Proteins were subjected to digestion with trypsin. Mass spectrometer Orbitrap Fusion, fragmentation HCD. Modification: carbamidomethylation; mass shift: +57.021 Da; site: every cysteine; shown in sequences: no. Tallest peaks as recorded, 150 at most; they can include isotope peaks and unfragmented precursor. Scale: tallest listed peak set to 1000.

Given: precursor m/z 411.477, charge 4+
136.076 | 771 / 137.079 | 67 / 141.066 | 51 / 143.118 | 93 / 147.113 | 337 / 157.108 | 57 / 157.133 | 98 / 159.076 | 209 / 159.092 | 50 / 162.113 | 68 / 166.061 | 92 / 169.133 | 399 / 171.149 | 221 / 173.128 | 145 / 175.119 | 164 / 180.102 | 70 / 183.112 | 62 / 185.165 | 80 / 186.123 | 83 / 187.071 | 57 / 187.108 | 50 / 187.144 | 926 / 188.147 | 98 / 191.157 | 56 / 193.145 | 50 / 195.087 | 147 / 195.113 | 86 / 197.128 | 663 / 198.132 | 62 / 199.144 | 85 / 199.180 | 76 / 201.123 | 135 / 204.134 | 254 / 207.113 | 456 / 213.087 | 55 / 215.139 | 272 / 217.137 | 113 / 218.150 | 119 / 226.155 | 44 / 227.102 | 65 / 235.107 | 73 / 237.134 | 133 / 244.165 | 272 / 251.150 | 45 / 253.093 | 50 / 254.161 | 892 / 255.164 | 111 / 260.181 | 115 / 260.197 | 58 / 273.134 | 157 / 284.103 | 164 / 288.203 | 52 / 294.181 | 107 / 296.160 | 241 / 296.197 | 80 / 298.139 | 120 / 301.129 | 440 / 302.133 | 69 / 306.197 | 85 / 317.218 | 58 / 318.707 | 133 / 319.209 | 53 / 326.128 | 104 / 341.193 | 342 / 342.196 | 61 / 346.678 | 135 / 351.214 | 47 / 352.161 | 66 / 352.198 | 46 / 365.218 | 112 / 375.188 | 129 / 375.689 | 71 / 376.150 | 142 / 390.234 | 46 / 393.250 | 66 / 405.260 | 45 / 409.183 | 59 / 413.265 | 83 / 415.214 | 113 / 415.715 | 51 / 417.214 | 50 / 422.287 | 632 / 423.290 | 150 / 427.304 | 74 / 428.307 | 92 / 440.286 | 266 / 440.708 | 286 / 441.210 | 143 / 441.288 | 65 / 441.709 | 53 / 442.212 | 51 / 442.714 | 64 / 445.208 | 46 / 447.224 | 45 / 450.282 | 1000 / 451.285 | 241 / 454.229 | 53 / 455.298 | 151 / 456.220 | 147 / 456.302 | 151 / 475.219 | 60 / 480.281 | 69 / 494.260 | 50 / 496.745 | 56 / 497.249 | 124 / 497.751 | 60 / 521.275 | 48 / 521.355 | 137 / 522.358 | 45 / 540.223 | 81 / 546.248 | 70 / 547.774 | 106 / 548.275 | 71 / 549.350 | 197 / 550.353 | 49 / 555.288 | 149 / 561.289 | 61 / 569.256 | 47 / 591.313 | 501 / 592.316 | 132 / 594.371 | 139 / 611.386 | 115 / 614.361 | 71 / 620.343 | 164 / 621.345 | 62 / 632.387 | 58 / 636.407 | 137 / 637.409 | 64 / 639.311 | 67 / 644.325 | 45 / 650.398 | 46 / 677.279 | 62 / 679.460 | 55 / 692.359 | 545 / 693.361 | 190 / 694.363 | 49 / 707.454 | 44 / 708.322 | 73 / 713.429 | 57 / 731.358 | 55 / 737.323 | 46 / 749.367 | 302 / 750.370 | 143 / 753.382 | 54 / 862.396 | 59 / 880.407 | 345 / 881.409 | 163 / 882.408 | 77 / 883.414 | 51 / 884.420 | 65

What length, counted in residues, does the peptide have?
It has 15 residues.

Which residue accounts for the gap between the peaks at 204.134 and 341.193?
Gap: 137.059 | Match: histidine (H) | Residue mass: 137.059

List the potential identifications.
  RPPVVTIMGHVDHGK | firm

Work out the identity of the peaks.
147.11 (y1), 204.13 (y2), 341.19 (y3), 456.22 (y4), 555.29 (y5), 346.68 (y6(2+)), 749.37 (y7), 375.19 (y7(2+)), 880.41 (y8), 440.71 (y8(2+)), 497.25 (y9(2+)), 547.77 (y10(2+)), 254.16 (b2), 351.21 (b3), 450.28 (b4), 549.35 (b5), 650.40 (b6), 186.12 (y2-H2O), 187.11 (y2-NH3), 731.36 (y7-H2O), 862.40 (y8-H2O), 237.13 (b2-NH3), 632.39 (b6-H2O), 422.29 (a4), 521.36 (a5), 294.18 (int(PPV)), 296.20 (int(PVV)), 326.13 (int(MGH)), 352.16 (int(HVD)), 393.25 (int(PPVV)), 409.18 (int(GHVD)), 255.16 (b2 M+1), 342.20 (y3 M+1), 375.69 (y7(2+) M+1), 423.29 (a4 M+1), 441.21 (y8(2+) M+1), 441.71 (y8(2+) M+2), 442.21 (y8(2+) M+3), 451.29 (b4 M+1), 497.75 (y9(2+) M+1), 522.36 (a5 M+1), 548.28 (y10(2+) M+1), 550.35 (b5 M+1), 750.37 (y7 M+1), 881.41 (y8 M+1), 882.41 (y8 M+2), 883.41 (y8 M+3)

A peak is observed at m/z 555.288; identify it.
At m/z 555.288 the ion is y5, which denotes the last 5 residues (VDHGK), charge 1+.

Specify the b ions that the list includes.
b2, b3, b4, b5 and b6.

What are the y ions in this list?
y1, y2, y3, y4, y5, y6, y7, y8, y9 and y10.